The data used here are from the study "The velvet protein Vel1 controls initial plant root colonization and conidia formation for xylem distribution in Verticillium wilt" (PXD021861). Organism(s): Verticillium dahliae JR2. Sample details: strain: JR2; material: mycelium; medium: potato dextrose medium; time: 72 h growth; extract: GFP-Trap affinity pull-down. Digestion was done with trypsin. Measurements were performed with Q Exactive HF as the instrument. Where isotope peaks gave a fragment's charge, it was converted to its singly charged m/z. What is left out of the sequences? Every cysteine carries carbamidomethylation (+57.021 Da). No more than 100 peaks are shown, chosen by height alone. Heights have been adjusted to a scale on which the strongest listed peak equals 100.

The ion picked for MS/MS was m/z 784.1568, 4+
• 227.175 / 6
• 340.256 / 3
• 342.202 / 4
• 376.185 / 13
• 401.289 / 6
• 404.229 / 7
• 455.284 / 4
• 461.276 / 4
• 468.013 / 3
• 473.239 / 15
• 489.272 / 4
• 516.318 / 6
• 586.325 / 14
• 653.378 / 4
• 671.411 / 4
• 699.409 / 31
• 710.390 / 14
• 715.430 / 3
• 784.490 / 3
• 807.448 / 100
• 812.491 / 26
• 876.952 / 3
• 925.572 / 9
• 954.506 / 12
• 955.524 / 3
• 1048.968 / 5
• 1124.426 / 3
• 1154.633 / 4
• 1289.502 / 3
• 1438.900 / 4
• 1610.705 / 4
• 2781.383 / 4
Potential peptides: {"LPIFDLLLLGCGPDGHTCSLFPGHDLLR": 0.90}
Chemical formula: C142H221N37O39S2 | Error: +2.9 ppm | Matched intensity: 86% | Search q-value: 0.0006 | Residues the ladder does not order: L1-D5, L9-C18, S19-L20, L26-R28
Assigned peaks:
y7	807.448
b6	699.409
b7	812.491
internal PIFD	473.239
b5	586.325
y6	710.390
internal IFD	376.185
y8	954.506
b8	925.572
y7²⁺	404.229
y3	401.289
internal LL	227.175
y4	516.318
internal DLL	342.202
internal DLLL	455.284
y5	653.378
internal IFDL	489.272
y10	1154.633
a6	671.411